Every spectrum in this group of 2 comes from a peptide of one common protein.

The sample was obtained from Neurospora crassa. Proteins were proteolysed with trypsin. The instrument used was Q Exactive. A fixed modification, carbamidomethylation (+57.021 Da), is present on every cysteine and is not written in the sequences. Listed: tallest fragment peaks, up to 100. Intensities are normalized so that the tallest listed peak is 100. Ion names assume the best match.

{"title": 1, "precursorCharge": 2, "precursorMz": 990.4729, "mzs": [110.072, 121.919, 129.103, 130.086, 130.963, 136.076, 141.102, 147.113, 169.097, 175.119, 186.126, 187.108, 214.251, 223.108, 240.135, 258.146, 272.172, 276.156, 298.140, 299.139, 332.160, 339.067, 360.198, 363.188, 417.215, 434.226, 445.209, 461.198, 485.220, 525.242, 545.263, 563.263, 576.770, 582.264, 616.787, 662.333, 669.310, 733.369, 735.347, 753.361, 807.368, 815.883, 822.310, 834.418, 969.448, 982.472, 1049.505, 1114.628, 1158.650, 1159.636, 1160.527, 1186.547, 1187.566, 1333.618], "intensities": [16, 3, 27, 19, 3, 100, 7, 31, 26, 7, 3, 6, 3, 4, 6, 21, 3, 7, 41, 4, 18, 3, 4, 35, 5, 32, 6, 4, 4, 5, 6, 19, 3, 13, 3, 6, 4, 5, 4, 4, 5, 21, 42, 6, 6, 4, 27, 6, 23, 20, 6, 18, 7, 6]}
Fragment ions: 147.113 is y1 +K, 276.156 is y2 +E, 363.188 is y3 +S, 434.226 is y4 +A, 563.263 is y5 +E, 662.333 is y6 +V, 733.369 is y7 +A, 834.418 is y8 +T, 1049.505 is y10 +SQ, 1186.547 is y11 +H, 1333.618 is y12 +F, 815.883 is y15++ +PAE, 187.108 is b2 +VS, 129.103 is y1-H2O, 130.086 is y1-NH3, 258.146 is y2-H2O, 545.263 is y5-H2O, 807.368 is y15-NH3++, 169.097 is b2-H2O, 332.160 is b3-H2O, 298.140 is internal PAE, 445.209 is internal PAEF, 461.198 is internal YPAE, 582.264 is internal PAEFH, 110.072 is imm(H), 136.076 is imm(Y)
Best hit: VSYPAEFHSQTAVEASEK
Match probability: 0.99
Could also be: none

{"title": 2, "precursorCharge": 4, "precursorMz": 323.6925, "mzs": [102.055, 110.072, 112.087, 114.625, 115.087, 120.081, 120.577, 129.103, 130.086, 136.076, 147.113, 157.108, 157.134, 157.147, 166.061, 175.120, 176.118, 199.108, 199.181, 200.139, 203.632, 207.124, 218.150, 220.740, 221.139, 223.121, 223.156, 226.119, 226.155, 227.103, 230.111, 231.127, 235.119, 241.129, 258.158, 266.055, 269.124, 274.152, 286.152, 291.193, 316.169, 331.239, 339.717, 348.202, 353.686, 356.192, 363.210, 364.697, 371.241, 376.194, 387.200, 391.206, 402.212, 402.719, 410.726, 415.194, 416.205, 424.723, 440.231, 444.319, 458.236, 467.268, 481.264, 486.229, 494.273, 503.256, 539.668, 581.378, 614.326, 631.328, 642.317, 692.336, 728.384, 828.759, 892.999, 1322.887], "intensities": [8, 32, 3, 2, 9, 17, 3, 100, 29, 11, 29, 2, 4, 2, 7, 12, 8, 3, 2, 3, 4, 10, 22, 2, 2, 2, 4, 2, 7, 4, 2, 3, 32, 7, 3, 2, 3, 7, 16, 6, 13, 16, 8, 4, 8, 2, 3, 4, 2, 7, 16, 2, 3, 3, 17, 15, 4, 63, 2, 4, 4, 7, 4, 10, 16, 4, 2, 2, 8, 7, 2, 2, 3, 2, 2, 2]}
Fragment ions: 147.113 is y1 +K, 218.150 is y2 +A, 444.319 is y4 +IL, 581.378 is y5 +H, 291.193 is y5++, 339.717 is y6++ +P, 286.152 is b2 +RE, 415.194 is b3 +E, 486.229 is b4 +A, 614.326 is b5 +K, 356.192 is b6++ +P, 424.723 is b7++ +H, 481.264 is b8++ +I, 129.103 is y1-H2O, 130.086 is y1-NH3, 200.139 is y2-H2O, 269.124 is b2-NH3, 416.205 is b7-NH3++, 258.158 is a2, 387.200 is a3, 458.236 is a4, 207.124 is internal PH-CO, 226.155 is internal KP, 235.119 is internal PH, 348.202 is internal PHI, 102.055 is imm(E), 110.072 is imm(H), 112.087 is imm(R-NH3)
Best hit: REEAKPHILAK
Match probability: 0.99
Could also be: none

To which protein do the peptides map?
2-methylcitrate dehydratase (NCU00680, Q7SHX3).

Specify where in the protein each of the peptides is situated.
VSYPAEFHSQTAVEASEK (357-374), REEAKPHILAK (507-517).

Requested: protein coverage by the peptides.
That is 29 of 565 residues, so 5%.